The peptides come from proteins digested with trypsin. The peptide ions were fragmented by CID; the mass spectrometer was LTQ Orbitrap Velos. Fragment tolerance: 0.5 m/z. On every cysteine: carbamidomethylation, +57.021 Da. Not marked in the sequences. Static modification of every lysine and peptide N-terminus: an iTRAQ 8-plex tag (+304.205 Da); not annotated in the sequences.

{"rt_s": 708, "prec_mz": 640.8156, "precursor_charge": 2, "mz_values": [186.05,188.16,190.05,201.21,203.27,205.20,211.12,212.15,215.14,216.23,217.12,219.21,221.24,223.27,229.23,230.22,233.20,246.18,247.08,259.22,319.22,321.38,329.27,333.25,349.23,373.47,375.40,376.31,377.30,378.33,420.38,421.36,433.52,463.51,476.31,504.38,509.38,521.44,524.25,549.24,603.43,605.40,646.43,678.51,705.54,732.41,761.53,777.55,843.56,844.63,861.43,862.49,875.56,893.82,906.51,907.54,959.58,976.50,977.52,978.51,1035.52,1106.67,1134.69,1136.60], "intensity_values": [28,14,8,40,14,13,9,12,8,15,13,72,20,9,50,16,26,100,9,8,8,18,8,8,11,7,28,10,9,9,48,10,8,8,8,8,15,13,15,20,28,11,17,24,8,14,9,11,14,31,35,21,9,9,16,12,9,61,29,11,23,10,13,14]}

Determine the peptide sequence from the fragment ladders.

The precursor m/z of 640.8156 at charge 2+ translates to a neutral mass of 1279.617 Da.

We read the y series from the C-terminus, starting from water plus a proton (19.018):
y2 246.18: +227.16 = a gap that could be A + R, or L/I + N, or Q + V
y3 375.40: +129.22 = E
y4 504.38: +128.98 = E
y5 603.43: +99.05 = V
y6 732.41: +128.98 = E
y7 861.43: +129.02 = E
What is left from the last y ion to MH+: 419.19 = D with the terminal +304.21

From the N-terminus, the b series, with one proton (1.007) as its origin:
b1 420.38: +419.37 = D with the terminal +304.21
b2 549.24: +128.86 = E
b3 678.51: +129.27 = E
b4 777.55: +99.04 = V
b5 906.51: +128.96 = E
b6 1035.52: +129.01 = E
b7 1106.67: +71.15 = A
Mass difference, last b ion to MH+ minus H2O: 155.94 = R

Spectrum assigned to DEEVEEAR (calc. 1279.620 Da).

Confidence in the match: confident
Peak assignments: [(229.23, "y2-NH3"), (246.18, "y2"), (375.40, "y3"), (376.31, "y3 13C"), (420.38, "b1"), (421.36, "b1 13C"), (504.38, "y4"), (521.44, "a2"), (549.24, "b2"), (603.43, "y5"), (678.51, "b3"), (732.41, "y6"), (777.55, "b4"), (861.43, "y7"), (862.49, "y7 13C"), (906.51, "b5"), (907.54, "b5 13C"), (1035.52, "b6"), (1106.67, "b7")]